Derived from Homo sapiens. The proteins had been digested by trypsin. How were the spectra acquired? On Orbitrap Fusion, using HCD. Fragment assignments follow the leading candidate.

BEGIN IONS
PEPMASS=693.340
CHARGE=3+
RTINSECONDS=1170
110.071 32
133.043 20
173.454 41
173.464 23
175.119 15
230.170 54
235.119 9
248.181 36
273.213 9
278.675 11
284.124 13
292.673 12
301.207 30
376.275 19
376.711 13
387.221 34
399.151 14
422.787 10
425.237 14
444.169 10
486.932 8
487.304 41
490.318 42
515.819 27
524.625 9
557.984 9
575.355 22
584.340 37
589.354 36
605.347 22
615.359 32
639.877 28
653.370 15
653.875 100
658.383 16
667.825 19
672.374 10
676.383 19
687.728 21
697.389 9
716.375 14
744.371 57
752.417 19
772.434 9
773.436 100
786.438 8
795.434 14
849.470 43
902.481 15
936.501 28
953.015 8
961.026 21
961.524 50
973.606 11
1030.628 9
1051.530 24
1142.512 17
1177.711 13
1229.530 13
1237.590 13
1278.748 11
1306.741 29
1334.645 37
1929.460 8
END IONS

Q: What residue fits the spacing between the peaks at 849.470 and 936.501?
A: The peaks are 87.031 apart, matching serine (S) with residue mass 87.032.

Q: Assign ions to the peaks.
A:
110.071	Imm-H
133.043	Imm-C(cam)
175.119	y1
230.170	intact tag
273.213	a1
284.124	internal-PGE
301.207	b1
376.711	y6++
399.151	internal-PGED
425.237	y7++
444.169	internal-PWC(cam)
487.304	y4
584.340	b3
615.359	y5
667.825	y12++
716.375	a4
744.371	b4
752.417	y6
849.470	y7
936.501	y8
1051.530	y9
1142.512	b8
1237.590	y11
1334.645	y12

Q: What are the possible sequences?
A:
- (tmt)-APWC(cam)PGEDSPHQAQLR (prob. 0.99)
Likely co-fragmented peptide: (tmt)-K(tmt)GTVEGFEPADNK(tmt) [z=3] - y1 376.275, y2 490.318, y3 605.347, y4 676.383, y5 773.436, y6 902.481, b5 973.606, b6 1030.628, b8 1306.741